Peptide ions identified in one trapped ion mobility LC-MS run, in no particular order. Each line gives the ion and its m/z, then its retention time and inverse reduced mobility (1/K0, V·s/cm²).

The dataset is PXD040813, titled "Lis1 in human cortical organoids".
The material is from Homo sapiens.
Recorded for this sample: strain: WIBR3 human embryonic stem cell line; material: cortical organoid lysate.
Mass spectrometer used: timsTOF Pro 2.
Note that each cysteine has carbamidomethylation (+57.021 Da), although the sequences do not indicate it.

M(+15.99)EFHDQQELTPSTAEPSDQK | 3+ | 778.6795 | 28.1 min | 0.880
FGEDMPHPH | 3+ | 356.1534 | 21.4 min | 0.672
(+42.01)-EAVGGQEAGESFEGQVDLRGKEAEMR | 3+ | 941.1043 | 40.0 min | 1.014
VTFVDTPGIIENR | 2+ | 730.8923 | 53.9 min | 0.979
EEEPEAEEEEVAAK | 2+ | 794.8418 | 24.7 min | 0.989
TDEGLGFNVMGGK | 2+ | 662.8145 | 49.7 min | 0.928
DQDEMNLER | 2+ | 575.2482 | 21.7 min | 0.859
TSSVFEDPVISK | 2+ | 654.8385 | 45.8 min | 0.913
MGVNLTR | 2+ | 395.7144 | 20.8 min | 0.724
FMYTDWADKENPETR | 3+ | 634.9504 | 45.6 min | 0.842
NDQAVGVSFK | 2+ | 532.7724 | 25.9 min | 0.830
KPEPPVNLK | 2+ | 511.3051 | 15.3 min | 0.879
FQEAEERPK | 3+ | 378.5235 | 6.8 min | 0.678
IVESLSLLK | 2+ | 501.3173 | 50.4 min | 0.819
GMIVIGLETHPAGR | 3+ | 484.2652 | 50.0 min | 0.786
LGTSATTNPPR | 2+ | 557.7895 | 12.0 min | 0.893
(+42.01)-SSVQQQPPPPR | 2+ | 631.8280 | 18.9 min | 0.926
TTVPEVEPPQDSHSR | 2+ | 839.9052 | 23.2 min | 0.989
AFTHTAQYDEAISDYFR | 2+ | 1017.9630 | 56.9 min | 1.115
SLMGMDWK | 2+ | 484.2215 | 49.5 min | 0.769
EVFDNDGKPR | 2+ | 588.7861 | 9.9 min | 0.865
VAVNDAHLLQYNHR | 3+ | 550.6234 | 28.4 min | 0.817
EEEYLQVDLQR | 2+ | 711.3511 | 46.6 min | 0.940
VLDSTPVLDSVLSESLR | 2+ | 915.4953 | 77.7 min | 1.079
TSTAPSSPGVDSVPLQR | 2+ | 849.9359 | 36.5 min | 1.015
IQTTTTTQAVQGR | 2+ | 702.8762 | 14.9 min | 0.935
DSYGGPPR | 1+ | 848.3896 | 9.0 min | 1.211
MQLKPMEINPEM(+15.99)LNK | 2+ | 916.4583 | 48.6 min | 1.062
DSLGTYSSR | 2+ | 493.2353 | 14.2 min | 0.792
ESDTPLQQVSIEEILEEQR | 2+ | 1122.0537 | 74.1 min | 1.188
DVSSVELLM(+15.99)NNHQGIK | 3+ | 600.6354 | 40.6 min | 0.801
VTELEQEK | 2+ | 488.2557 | 9.2 min | 0.807
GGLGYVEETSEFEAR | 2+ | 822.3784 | 49.1 min | 1.046
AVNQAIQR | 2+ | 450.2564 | 7.5 min | 0.761
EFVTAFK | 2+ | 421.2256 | 35.2 min | 0.727
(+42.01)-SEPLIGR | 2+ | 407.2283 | 20.7 min | 0.764
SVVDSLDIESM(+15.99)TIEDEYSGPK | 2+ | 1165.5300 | 67.0 min | 1.194
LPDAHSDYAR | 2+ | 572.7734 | 12.5 min | 0.862
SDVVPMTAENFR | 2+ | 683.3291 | 44.4 min | 0.925
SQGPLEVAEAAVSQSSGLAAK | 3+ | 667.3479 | 67.0 min | 0.877
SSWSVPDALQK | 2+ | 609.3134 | 45.6 min | 0.866
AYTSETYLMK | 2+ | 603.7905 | 32.5 min | 0.888
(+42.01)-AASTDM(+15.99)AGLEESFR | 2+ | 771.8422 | 50.1 min | 1.011
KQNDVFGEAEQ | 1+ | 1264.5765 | 22.1 min | 1.506
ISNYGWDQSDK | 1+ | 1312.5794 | 26.4 min | 1.531
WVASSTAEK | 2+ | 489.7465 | 10.3 min | 0.774
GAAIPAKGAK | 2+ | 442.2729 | 4.0 min | 0.794